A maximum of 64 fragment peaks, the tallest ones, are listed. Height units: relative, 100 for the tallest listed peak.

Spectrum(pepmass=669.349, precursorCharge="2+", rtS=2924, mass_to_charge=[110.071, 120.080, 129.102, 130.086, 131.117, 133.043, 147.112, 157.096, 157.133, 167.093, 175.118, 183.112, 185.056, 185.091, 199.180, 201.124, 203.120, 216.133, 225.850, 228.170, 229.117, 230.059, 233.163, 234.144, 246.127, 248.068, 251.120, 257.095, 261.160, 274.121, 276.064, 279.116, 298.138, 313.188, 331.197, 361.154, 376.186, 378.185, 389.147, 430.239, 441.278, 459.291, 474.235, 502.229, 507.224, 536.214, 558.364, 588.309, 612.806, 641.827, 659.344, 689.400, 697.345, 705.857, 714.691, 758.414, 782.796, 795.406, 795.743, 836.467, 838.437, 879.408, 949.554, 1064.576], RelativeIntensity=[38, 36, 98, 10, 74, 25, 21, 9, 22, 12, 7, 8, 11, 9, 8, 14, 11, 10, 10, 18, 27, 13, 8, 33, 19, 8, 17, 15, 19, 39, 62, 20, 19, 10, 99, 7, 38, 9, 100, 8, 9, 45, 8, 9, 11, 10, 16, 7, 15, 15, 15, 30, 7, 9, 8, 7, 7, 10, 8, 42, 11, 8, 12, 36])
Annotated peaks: 147.112: y1, 234.144: y2, 331.197: y3, 459.291: y4, 558.364: y5, 689.400: y6, 836.467: y7, 949.554: y8, 1064.576: y9, 612.806: y10²⁺, 274.121: b2, 389.147: b3, 502.229: b4, 879.408: b7, 129.102: y1-H2O, 130.086: y1-NH3, 216.133: y2-H2O, 313.188: y3-H2O, 441.278: y4-H2O, 246.127: a2, 361.154: a3, 474.235: a4, 157.096: int. PS-CO, 185.091: int. PS, 201.124: int. DL-CO, 228.170: int. VK, 229.117: int. DL, 233.163: int. LF-CO, 248.068: int. C[Carbamidomethyl]D-CO, 251.120: int. FM-CO, 261.160: int. LF, 276.064: int. C[Carbamidomethyl]D, 279.116: int. FM, 376.186: int. DLF, 378.185: int. FMV, 507.224: int. DLFM, 536.214: int. C[Carbamidomethyl]DLF, 120.080: immonium F, 133.043: immonium C(cam)
Top candidate: LC[Carbamidomethyl]DLFMVKPSK
ID confidence: high
Elemental formula: C60H100N14O16S2 | Monoisotopic mass: 1336.6883 Da | Share of listed intensity explained: 74% | From protein: Protein polybromo-1 (PBRM1, Q86U86) | Residues: 542-552 | Protein's organism: Homo sapiens | Neutral mass: 1336.683 Da

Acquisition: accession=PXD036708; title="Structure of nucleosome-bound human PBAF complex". Source species: Homo sapiens. Sample details: strain: Expi293F; material: purified recombinant PBAF complex bound to acetylated nucleosome; treatment: DSS cross-linking with ADP-BeF3. The proteins underwent trypsin digestion. MS2 spectra: HCD, acquired on Q Exactive.